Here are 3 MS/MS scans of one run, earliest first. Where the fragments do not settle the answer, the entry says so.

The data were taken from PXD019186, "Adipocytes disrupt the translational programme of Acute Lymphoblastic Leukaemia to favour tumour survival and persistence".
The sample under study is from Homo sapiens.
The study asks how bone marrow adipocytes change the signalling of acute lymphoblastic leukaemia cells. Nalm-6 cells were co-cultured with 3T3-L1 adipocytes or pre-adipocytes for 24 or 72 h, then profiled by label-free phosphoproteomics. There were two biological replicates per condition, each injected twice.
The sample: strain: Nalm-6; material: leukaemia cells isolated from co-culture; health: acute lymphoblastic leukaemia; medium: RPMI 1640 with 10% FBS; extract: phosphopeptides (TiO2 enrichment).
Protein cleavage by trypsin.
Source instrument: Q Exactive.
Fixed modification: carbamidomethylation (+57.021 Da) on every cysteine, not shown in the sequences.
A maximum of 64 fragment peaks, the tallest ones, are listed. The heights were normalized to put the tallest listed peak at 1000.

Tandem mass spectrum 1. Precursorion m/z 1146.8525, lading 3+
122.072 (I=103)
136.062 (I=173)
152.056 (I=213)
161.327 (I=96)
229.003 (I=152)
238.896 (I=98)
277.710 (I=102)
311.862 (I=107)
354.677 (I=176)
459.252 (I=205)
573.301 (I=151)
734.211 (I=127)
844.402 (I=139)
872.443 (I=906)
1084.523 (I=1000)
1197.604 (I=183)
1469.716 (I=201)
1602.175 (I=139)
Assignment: TLENKEEGS[Phospho]LSDTEADAVSGQLPDPTTNPSAGK (prob. 25%) / TLENKEEGSLS[Phospho]DTEADAVSGQLPDPTTNPSAGK (prob. 20%) / TLENKEEGSLSDT[Phospho]EADAVSGQLPDPTTNPSAGK (prob. 10%)
These differ only in where the modification sits.
Precursor neutral mass: 3437.536 Da
Fragment ions (top candidate): 459.25 [y5], 573.30 [y6], 844.40 [b7], 872.44 [y9], 1084.52 [y11], 1197.60 [y12], 1469.72 [y15]

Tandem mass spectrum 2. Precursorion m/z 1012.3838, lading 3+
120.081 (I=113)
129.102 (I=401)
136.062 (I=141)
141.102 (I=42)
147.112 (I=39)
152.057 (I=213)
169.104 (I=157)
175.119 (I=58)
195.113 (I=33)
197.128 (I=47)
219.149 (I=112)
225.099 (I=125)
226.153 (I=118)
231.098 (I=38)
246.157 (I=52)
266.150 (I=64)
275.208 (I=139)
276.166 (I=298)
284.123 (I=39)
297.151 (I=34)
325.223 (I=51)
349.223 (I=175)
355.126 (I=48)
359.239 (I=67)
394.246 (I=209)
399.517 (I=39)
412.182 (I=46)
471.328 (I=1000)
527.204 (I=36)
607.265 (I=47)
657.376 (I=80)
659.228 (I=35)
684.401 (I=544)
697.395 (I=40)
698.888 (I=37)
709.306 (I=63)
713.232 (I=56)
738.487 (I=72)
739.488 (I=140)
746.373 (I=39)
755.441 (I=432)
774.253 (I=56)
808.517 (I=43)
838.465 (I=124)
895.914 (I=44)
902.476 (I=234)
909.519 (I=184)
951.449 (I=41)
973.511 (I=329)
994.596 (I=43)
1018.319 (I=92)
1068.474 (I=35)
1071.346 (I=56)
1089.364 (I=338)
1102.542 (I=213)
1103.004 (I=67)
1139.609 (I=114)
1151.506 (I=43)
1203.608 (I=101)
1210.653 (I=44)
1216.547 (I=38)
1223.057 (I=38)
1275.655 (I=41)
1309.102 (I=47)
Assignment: HSMMGDDEDACSDT[Phospho]EATEAM[Oxidation]APDILAR (prob. 50%) / HSMMGDDEDACS[Phospho]DTEATEAM[Oxidation]APDILAR (prob. 45%)
These differ only in where the modification sits.
Protein: Protein phosphatase inhibitor 2 (PPP1R2, P41236)
Residues: 76-102
Precursor neutral mass: 3034.130 Da
Fragment ions (top candidate): 175.12 [y1], 225.10 [b2], 246.16 [y2], 284.12 [internal APD], 359.24 [y3], 659.23 [b6], 684.40 [y6], 755.44 [y7], 774.25 [b7], 902.48 [y8], 909.52 [y9-64], 973.51 [y9], 1018.32 [b9], 1071.35 [b10-18], 1089.36 [b10], 1102.54 [y10], 1139.61 [y11-64], 1203.61 [y11]

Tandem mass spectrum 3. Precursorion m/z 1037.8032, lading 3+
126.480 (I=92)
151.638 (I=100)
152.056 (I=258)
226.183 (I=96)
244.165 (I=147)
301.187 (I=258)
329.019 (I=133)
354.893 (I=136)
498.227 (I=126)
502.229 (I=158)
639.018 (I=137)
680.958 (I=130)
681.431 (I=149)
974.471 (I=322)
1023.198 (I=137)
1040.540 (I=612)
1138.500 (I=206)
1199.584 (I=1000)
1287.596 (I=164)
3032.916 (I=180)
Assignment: S[Phospho]NSGLGGEVSGVM[Oxidation]SKPNVDPQPWFQDGPK via the M+1 peak (prob. 25%) / SNS[Phospho]GLGGEVSGVM[Oxidation]SKPNVDPQPWFQDGPK via the M+1 peak (prob. 15%) / SNSGLGGEVSGVM[Oxidation]S[Phospho]KPNVDPQPWFQDGPK via the M+1 peak (prob. 10%) / SNSGLGGEVS[Phospho]GVM[Oxidation]SKPNVDPQPWFQDGPK via the M+1 peak (prob. 10%)
These differ only in where the modification sits.
Precursor neutral mass: 3110.388 Da (M+1 peak)
Fragment ions (top candidate): 244.17 [y2], 301.19 [y3], 498.23 [b6-98], 974.47 [y8], 1199.58 [y10]